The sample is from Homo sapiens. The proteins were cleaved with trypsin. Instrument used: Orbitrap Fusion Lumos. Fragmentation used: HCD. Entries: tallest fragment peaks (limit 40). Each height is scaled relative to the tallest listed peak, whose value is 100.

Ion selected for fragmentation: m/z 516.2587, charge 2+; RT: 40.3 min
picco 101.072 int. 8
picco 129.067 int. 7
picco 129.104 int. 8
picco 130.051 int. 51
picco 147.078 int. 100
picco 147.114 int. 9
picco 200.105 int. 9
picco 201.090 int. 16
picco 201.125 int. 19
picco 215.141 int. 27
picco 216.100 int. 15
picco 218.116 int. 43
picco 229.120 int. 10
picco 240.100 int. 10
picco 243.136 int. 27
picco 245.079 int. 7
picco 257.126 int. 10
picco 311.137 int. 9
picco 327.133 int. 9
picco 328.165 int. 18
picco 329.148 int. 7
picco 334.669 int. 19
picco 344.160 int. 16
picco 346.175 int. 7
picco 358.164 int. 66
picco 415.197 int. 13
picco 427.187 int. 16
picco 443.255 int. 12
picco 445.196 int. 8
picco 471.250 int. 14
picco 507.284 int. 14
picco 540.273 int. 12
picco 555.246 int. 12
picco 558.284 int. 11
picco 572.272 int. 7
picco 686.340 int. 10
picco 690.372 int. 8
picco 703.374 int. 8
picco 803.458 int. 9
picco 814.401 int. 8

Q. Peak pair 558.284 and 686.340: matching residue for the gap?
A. They sit 128.056 apart, and that matches glutamine (Q) (residue mass 128.059).

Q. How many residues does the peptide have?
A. Residue count: 9.

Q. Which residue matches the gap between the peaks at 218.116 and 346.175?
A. Observed 128.059, residue mass 128.059, matched to glutamine (Q).

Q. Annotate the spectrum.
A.
m/z 101.07: Q immonium
m/z 129.07: y1-H2O+
m/z 130.05: y1-NH3+
m/z 147.08: y1+
m/z 200.11: y2-H2O+
m/z 201.09: y2-NH3+
m/z 201.13: LS internal
m/z 215.14: a2+
m/z 216.10: SQ internal
m/z 218.12: y2+
m/z 229.12: DL internal
m/z 243.14: b2+
m/z 245.08: ED internal
m/z 257.13: QQ internal
m/z 328.17: y3-H2O+
m/z 329.15: y3-NH3+
m/z 344.16: SQQ internal
m/z 346.18: y3+
m/z 358.16: b3+
m/z 415.20: SQQA internal
m/z 443.26: a4+
m/z 445.20: EDLS internal
m/z 471.25: b4+
m/z 540.27: b5-H2O+
m/z 558.28: b5+
m/z 686.34: b6+
m/z 814.40: b7+

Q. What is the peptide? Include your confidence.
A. IEDLSQQAQ
Confidence in the match: very strong

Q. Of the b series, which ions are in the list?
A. b2, b3, b4, b5, b6 and b7.

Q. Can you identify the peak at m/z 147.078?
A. The annotation at m/z 147.078 is y1+, which stands for the last residue (Q), charge 1+.

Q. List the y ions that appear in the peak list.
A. y1, y2 and y3.